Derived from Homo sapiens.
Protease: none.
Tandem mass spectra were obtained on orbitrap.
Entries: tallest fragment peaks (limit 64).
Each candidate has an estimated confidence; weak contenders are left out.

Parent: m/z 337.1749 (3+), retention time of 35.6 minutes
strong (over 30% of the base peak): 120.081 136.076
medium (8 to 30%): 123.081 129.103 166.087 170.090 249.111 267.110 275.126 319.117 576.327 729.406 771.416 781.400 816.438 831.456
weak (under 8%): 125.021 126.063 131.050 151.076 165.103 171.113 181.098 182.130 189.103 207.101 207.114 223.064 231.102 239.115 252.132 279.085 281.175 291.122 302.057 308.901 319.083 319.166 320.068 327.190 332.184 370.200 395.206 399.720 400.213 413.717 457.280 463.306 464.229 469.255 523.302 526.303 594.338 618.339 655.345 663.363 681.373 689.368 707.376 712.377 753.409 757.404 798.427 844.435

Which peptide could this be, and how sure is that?
#1 HEKKAYSF | 0.99

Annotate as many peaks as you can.
120.081 (Imm-F); 136.076 (Imm-Y); 166.087 (y1); 816.438 (a7); 729.406 (a6); 267.110 (b2); 576.327 (b5-H2O); 239.115 (a2); 844.435 (b7); 757.404 (b6); 189.103 (b3-H2O^2+); 370.200 (b6-H2O^2+); 413.717 (b7-H2O^2+); 594.338 (b5); 395.206 (b3); 457.280 (internal EKKA); 523.302 (b4)

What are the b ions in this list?
b2, b3, b4, b5, b6 and b7.

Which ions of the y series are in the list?
y1.

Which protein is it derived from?
Ribosomal protein S6 kinase alpha-1 (RPS6KA1, Q15418), residues 215 to 222; it is shared, with other genes numbering 1.